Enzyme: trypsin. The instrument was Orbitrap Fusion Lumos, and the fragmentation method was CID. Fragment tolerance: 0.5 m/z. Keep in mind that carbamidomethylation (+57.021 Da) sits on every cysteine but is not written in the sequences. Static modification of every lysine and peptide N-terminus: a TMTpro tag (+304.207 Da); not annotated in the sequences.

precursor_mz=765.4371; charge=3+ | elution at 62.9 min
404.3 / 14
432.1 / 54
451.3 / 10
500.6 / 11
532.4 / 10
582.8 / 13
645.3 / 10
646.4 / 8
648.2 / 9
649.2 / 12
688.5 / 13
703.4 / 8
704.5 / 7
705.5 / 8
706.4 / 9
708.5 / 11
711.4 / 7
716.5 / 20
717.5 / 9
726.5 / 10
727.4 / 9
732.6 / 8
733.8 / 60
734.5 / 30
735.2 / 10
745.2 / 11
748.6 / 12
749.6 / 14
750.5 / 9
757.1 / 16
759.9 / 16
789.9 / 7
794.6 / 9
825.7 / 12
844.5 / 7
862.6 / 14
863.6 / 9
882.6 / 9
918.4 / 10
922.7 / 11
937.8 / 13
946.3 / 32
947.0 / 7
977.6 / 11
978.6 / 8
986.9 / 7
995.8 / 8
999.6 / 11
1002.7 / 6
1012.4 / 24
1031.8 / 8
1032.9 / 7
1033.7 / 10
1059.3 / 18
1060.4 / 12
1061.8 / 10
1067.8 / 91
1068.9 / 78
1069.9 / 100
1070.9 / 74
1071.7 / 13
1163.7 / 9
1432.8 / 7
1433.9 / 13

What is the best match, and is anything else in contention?
VQLAGTQESVDSAKPR
Confidence: 99%
Could also be: none

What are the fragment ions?
  862.6 y5
  977.6 y6
  1163.7 y8
  789.9 y12^2
  825.7 y13^2
  946.3 y15^2
  404.3 b1
  532.4 b2
  645.3 b3
  716.5 b4
  1002.7 b7
  1432.8 b11
  1012.4 b14^2
  844.5 y5-18
  688.5 a4
  717.5 b4 iso1
  863.6 y5 iso1
  978.6 y6 iso1

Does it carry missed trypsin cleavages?
No, none.

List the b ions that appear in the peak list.
b1, b2, b3, b4, b7, b11 and b14.